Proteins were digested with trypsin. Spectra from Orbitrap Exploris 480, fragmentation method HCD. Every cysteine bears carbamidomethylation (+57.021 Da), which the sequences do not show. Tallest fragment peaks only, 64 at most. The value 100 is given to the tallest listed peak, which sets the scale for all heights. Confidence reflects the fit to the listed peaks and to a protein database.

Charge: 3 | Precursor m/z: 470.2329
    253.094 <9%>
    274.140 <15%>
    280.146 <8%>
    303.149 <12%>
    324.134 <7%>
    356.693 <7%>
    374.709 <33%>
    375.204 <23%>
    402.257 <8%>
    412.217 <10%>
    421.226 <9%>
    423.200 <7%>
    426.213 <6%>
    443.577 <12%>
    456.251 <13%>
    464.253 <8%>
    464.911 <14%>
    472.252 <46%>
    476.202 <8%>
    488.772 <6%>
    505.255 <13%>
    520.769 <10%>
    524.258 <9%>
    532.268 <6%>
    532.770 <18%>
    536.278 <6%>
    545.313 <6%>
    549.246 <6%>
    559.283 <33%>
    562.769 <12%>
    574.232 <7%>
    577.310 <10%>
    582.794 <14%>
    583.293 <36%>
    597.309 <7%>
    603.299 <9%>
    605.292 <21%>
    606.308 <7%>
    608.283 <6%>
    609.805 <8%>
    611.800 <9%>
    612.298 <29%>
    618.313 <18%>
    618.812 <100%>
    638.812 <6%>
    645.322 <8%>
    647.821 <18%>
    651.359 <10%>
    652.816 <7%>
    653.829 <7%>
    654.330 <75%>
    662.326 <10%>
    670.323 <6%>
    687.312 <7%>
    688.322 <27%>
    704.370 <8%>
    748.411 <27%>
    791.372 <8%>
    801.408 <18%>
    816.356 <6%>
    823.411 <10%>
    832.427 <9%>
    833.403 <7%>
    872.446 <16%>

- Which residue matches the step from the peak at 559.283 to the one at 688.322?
  Here the gap is 129.039, a match for glutamate (E) with its residue mass of 129.043.

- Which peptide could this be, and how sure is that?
  NAVDHALESPEAR
Certainty: 0.99

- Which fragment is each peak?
  y5(2+): 280.146
y3: 375.204
internal-AVDH: 423.200
y4: 472.252
y9(2+): 505.255
y5: 559.283
y10(2+): 562.769
y11-18(2+): 603.299
b6: 608.283
y11(2+): 612.298
y12-18(2+): 638.812
y12(2+): 647.821
y6-18: 670.323
y6: 688.322
y7: 801.408
y8: 872.446

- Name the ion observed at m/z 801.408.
  m/z: 801.408 | Ion: y7 | Description: the last 7 residues (LESPEAR), charge 1+

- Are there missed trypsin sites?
  None.